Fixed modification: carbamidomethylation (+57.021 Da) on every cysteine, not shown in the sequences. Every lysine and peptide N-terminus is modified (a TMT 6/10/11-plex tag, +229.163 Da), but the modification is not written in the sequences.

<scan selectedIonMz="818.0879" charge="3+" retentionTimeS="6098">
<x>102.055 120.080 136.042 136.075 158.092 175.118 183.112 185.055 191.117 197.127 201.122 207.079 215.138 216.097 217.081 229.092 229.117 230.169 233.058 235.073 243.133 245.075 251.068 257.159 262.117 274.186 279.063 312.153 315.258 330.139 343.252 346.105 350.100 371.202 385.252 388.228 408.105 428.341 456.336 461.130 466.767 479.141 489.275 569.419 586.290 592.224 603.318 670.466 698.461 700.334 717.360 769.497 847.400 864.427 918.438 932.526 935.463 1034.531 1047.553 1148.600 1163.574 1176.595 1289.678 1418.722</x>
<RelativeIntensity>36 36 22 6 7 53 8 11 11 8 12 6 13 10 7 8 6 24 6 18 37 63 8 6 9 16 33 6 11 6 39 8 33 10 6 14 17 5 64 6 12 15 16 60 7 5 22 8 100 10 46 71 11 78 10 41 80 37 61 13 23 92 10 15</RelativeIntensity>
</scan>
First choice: LLLEAM[+31.9898]DELEVAFNNTNVR
Conf.: 90%
Other possibilities: none
PTMs: dioxidation on M6
Calculated monoisotopic mass: 2451.2518 Da
Precursor mass error: -4.1 ppm
Bonds covered: 18 of 18
Species: Mus musculus
Annotated peaks: y1 (175.118); y2 (274.186); y3 (388.228); y4 (489.275); y5 (603.318); y6 (717.360); y7 (864.427); y8 (935.463); y9 (1034.531); y10 (1163.574); b1 (343.252); b2 (456.336); b3 (569.419); b4 (698.461); b5 (769.497); b6 (932.526); b7 (1047.553); b8 (1176.595); b9 (1289.678); b10 (1418.722); y1-NH3 (158.092); y2-NH3 (257.159); y3-NH3 (371.202); y5-NH3 (586.290); y6-NH3 (700.334); y7-NH3 (847.400); y8-NH3 (918.438); a1 (315.258); a2 (428.341); a4 (670.466); a8 (1148.600); internal EV-CO (201.122); internal AM[+31.9898]-CO (207.079); internal LE-CO (215.138); internal NT (216.097); internal DE-CO (217.081); internal NN (229.092); internal EV (229.117); internal AM[+31.9898] (235.073); internal LE (243.133); internal DE (245.075); internal M[+31.9898]D-CO (251.068); internal FN (262.117); internal M[+31.9898]D (279.063); internal NNT (330.139); internal AM[+31.9898]D (350.100); internal M[+31.9898]DE (408.105); internal EAM[+31.9898]D (479.141); imm E (102.055); imm F (120.080); whole tag (230.169)

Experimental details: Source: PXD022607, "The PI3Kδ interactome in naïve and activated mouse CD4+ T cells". The analysed material came from Mus musculus. Sample details: material: CD4+ T cell blasts; extract: streptavidin affinity purification; mixed: p110δ-AviTag vs control pull-down, unstimulated vs TCR-stimulated. The digesting enzyme was trypsin. Instrument: Q Exactive Plus; fragmentation: HCD.